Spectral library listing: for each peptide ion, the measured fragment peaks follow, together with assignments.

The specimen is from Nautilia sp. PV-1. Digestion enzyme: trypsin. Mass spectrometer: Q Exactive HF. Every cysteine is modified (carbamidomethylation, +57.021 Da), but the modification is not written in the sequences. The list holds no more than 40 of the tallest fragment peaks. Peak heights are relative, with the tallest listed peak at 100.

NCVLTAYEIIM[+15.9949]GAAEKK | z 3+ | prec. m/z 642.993
120.0810	50	?
129.1023	27	y(1)-H2O
132.0768	49	?
136.0758	61	immonium Y
147.1125	17	y(1)
173.1288	15	?
200.1393	19	?
207.1127	15	?
247.1433	14	?
275.0807	73	b(2)
275.1389	47	?
275.2075	14	y(2)
293.1130	15	internal-YE
303.3503	29	?
374.1496	26	b(3)
374.2078	15	internal-IIM[+15.9949]
454.5241	14	?
533.2661	15	?
619.3407	92	?
750.3805	100	y(7)
777.4137	18	y(14) 2+
813.4407	64	?
863.4651	71	y(8)
912.5147	18	?
976.5444	20	y(9)
1011.5850	17	?
1084.5834	18	?
1105.5959	47	y(10)
1269.6635	17	?
Match probability: 0.99